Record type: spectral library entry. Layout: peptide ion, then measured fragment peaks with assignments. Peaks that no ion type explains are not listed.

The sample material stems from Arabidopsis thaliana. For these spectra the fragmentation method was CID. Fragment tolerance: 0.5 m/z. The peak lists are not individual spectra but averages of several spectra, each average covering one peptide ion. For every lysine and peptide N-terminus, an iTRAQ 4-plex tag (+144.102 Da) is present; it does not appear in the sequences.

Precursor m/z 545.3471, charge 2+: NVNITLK
(505.4,999) y3
(732.5,708) y5
(585.4,615) b4
(472.3,600) b3
(831.6,517) y6
(291.3,465) y1
(618.5,332) y4
(733.5,269) y5 isotope
(799.6,150) b6
(782.5,57) b6-NH3
Certainty: 99%